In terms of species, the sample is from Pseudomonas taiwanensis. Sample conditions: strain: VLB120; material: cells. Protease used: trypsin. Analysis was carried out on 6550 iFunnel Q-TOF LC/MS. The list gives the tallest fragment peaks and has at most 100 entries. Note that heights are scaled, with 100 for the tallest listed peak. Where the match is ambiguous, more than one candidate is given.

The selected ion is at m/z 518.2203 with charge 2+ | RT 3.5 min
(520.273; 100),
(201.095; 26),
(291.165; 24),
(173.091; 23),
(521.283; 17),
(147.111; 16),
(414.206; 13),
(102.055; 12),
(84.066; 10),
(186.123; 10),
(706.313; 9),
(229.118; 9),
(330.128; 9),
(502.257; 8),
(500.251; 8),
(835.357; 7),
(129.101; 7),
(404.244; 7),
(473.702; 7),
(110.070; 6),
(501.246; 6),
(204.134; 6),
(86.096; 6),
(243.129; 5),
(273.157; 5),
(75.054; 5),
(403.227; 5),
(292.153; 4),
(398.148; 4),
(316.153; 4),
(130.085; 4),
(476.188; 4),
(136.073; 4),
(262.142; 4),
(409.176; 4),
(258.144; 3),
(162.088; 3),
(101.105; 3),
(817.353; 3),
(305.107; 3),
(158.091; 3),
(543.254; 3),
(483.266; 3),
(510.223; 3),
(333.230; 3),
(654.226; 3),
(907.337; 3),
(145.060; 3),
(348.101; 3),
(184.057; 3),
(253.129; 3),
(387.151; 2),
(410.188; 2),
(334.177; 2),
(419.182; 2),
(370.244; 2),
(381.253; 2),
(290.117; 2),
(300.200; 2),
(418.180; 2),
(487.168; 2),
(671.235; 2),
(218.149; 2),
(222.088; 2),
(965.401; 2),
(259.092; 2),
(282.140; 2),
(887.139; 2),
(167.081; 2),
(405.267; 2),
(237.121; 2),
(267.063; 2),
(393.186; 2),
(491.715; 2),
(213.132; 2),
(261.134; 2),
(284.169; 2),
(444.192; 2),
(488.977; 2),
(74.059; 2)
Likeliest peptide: AEEYGSHDK
Match probability: 98%
Chemical formula: C43H62N12O18
Monoisotopic mass: 1034.4305 Da
Matched intensity: 24%
Observed mass: 1034.426 Da
Order taken from the database: A1-E2, G5-H7
Annotated peaks: 173.091 = a2; 147.111 = y1; 102.055 = imm E; 706.313 = y6; 330.128 = b3; 835.357 = y7; 129.101 = y1-H2O; 473.702 = y8-H2O++; 110.070 = imm H; 130.085 = y1-NH3; 136.073 = imm Y; 262.142 = y2; 409.176 = y7-H2O++; 817.353 = y7-H2O; 543.254 = y5; 418.180 = y7++